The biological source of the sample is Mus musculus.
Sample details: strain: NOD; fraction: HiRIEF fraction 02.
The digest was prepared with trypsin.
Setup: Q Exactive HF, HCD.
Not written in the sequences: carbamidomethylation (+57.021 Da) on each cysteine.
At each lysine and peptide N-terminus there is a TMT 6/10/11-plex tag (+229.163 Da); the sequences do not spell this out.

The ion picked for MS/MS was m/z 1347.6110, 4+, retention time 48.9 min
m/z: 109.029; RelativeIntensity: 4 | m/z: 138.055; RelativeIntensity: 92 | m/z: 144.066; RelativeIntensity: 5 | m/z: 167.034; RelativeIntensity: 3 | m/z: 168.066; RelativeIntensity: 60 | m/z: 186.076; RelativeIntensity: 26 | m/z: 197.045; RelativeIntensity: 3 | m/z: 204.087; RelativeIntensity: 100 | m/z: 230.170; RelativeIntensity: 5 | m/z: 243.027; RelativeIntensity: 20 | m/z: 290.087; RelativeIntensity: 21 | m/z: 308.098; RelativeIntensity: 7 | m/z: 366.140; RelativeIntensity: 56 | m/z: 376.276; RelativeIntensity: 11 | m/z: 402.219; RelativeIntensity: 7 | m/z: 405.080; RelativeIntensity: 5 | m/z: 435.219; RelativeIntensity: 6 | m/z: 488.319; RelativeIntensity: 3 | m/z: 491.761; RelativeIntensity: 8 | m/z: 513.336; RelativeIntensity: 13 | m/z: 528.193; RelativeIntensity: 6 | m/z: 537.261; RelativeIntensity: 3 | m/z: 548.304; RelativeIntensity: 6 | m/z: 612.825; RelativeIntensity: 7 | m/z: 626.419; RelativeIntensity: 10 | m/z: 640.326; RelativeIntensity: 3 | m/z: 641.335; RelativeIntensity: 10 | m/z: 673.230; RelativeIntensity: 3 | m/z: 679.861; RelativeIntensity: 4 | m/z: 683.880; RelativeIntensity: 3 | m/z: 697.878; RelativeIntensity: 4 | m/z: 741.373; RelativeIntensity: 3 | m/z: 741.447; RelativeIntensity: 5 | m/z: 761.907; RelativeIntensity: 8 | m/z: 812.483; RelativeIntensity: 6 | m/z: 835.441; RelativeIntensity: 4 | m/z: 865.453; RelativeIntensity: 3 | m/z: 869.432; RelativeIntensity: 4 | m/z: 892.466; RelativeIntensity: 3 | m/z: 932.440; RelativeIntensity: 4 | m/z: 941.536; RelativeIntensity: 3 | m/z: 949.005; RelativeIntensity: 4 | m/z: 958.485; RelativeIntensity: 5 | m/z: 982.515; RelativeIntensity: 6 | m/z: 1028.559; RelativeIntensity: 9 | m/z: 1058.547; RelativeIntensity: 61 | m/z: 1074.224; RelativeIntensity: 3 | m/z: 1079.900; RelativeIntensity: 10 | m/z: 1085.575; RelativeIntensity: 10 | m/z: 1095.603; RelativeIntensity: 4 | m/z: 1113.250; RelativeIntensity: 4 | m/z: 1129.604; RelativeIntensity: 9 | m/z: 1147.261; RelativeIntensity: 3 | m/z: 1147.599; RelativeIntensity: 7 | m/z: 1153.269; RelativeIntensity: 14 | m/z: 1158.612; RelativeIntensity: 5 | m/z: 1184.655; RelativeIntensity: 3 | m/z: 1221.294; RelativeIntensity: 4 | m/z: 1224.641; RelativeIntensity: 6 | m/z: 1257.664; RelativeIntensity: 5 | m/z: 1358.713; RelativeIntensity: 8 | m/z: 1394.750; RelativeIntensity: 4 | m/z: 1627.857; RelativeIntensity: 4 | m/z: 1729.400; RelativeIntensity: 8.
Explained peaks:
y1	376.28
y2	513.34
y3	626.42
y4	741.45
y5	812.48
y7	1028.56
y8	1129.60
y9	1257.66
y10	1358.71
y10²⁺	679.86
b2	402.22
b4	640.33
b5	741.37
b6	869.43
b6²⁺	435.22
b7	982.52
b7²⁺	491.76
b8	1095.60
b8²⁺	548.30
b9	1224.64
b9²⁺	612.83
b10²⁺	641.34
b11	1394.75
b11²⁺	697.88
b12²⁺	761.91
b13²⁺	835.44
b14²⁺	892.47
b15²⁺	949.01
oxonium HexNAc fragment	138.06
oxonium HexNAc fragment	144.07
oxonium HexNAc-2H2O	168.07
oxonium HexNAc-H2O	186.08
oxonium HexNAc	204.09
oxonium NeuGc-H2O	290.09
oxonium NeuGc	308.10
oxonium HexHexNAc	366.14
oxonium Hex2HexNAc	528.19
Y0³⁺	1085.58
Y1³⁺	1153.27
Y0²⁺	1627.86
Y1²⁺	1729.40
cleaved tag	230.17
Leading candidate: GDTHTQILEGLQFN(HexNAc5Hex5NeuGc1)LTQTSEADIHK, probability 90%
Chemical formula: C217[13C]8H362N42[15N]2O106 | Theoretical neutral mass: 5386.4498 Da | Precursor error: -6.5 ppm | Observed mass: 5386.415 Da